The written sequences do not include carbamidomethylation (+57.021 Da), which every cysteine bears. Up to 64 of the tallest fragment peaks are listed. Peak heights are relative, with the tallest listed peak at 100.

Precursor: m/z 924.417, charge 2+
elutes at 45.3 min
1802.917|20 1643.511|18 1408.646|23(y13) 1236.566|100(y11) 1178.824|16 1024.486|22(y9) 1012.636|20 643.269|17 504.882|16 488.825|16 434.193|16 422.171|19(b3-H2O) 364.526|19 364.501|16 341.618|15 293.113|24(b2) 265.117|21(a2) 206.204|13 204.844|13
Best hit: EYFATPDEAMNAFVSR
ID confidence: high, 90%
Alternatives: none in contention
PTMs: none
Chemical formula: C82H118N20O27S
Calculated mass: 1846.8196 Da
Matched intensity: 49%
Backbone bonds with an ion: 4 of 15
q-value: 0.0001
Protein match: Uncharacterized protein (CTHT_0054260, G0SBP0)
Observed mass: 1846.819 Da
Residues the ladder does not order: E1-Y2, A4-T5, P6-D7, E8-R16

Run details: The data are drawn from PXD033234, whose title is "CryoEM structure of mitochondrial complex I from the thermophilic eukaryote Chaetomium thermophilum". organism=Thermochaetoides thermophila. Conditions of this sample: material: purified mitochondrial complex I. Proteins were cut into peptides with trypsin. Measured on Orbitrap Fusion Lumos (HCD).